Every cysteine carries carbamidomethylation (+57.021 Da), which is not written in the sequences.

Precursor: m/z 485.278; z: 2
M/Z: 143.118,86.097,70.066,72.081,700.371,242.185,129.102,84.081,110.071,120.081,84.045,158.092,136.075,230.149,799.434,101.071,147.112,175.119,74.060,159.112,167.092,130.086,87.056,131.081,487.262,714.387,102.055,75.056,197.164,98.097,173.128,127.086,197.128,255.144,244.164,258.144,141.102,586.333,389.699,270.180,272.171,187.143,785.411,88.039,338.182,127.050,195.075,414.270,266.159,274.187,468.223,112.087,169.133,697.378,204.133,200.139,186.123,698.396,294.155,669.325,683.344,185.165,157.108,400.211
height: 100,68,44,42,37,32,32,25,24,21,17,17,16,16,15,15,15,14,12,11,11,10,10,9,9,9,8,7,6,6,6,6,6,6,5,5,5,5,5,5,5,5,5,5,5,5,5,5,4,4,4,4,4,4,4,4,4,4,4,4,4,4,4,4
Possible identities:
* AVSQQLAPR: 0.25
Neutral mass: 968.541 Da
Annotation:
y1 +R 175.119
y2 +P 272.171
y7 799.434
b3 +AVS 258.144
y1-H2O 157.108
y1-NH3 158.092
y2-NH3 255.144
a2 143.118
a3 230.149
immonium P 70.066
immonium V 72.081
immonium Q-NH3 84.045
immonium L/I 86.097
immonium Q 101.071
immonium R-NH3 112.087

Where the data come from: Runs compare knockout and wild-type samples across two acquisition batches. The later batch pairs liver and lung samples from individual knockout and wild-type animals; the earlier batch splits samples into H and L groups. The protease used was trypsin. The data were collected using HCD fragmentation.